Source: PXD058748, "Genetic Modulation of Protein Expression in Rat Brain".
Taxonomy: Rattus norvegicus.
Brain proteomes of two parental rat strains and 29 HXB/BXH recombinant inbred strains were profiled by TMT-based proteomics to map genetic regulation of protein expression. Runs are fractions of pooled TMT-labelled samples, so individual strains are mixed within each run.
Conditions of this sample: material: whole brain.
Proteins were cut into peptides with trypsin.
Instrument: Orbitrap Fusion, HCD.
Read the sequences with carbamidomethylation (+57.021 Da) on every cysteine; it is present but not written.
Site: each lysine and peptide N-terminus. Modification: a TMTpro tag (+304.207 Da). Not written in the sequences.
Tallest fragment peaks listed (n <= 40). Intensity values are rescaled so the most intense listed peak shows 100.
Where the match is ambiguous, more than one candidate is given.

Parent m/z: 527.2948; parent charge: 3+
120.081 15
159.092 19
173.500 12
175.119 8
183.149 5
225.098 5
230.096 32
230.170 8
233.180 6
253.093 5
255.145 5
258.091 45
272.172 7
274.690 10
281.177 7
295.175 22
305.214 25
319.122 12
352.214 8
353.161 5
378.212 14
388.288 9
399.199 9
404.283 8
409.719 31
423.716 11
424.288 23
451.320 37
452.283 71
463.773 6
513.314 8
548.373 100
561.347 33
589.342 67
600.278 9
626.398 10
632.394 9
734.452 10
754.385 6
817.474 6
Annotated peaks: 120.081 is imm(F), 159.092 is imm(W), 230.096 is internal PC-28, 258.091 is internal PC, 274.690 is y(2)^2, 295.175 is b(2)^2, 305.214 is whole tag, 423.716 is b(4)^2, 424.288 is a(1), 451.320 is y(1), 452.283 is b(1), 548.373 is y(2), 561.347 is a(2), 589.342 is b(2), 734.452 is y(3)
Candidate sequences:
1. FHPCWPK [98%]
PTMs: only the fixed ones
Elemental formula: C63[13C]14H112N14[15N]4O15S
Monoisotopic mass: 1578.8626 Da
Error: -0.0 ppm
Backbone bonds with an ion: 5 of 6
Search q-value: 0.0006